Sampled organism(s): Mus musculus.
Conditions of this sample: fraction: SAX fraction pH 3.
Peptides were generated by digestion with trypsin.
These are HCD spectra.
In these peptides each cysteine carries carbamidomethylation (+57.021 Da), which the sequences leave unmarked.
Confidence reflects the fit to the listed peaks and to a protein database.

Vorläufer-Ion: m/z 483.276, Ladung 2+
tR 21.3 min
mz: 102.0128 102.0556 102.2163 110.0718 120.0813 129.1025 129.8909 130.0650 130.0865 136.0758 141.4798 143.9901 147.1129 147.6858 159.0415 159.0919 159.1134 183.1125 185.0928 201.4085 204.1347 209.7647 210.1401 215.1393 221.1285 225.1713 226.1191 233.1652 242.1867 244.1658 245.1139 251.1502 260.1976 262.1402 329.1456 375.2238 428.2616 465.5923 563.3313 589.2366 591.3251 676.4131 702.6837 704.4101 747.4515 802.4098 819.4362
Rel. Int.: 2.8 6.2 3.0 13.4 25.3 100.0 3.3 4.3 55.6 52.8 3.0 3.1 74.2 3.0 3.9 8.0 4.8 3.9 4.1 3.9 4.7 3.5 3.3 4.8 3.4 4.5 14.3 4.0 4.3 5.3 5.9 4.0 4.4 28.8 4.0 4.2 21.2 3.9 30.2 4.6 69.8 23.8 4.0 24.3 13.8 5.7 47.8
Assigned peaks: 129.10 y1-18, 130.09 y1-17, 136.08 Y immonium, 147.11 y1, 159.09 W immonium, 242.19 int. LK, 245.11 y2-17, 262.14 y2, 375.22 y3, 428.26 b3, 563.33 a4, 591.33 b4, 676.41 a5, 704.41 b5, 802.41 b6-17, 819.44 b6
Match: WLKYLDK
Match confidence: 0.80
Observed mass: 964.537 Da